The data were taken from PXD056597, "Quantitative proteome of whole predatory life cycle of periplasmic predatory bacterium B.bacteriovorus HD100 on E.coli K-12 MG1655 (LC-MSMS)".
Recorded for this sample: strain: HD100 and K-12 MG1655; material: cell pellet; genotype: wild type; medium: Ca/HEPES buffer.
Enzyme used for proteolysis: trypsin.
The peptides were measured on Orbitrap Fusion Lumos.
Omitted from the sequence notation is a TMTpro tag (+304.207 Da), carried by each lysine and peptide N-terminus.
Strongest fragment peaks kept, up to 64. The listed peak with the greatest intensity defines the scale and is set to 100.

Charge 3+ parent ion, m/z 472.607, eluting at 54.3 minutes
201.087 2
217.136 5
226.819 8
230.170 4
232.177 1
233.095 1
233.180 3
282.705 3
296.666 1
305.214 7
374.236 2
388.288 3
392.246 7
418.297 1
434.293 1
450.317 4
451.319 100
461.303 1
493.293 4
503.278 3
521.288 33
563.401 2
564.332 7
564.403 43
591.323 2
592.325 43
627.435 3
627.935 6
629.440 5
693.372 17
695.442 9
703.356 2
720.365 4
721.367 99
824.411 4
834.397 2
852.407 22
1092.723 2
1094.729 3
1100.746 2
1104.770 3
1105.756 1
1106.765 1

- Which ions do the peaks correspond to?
    451.319 y1
  564.403 y2
  282.705 y2++
  695.442 y3
  392.246 b1
  521.288 b2
  592.325 b3
  721.367 b4
  852.407 b5
  434.293 y1-NH3
  503.278 b2-H2O
  703.356 b4-H2O
  834.397 b5-H2O
  493.293 a2
  564.332 a3
  693.372 a4
  824.411 a5
  201.087 internal EA
  305.214 cleaved tag

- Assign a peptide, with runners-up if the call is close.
  SEAEMLK [99%]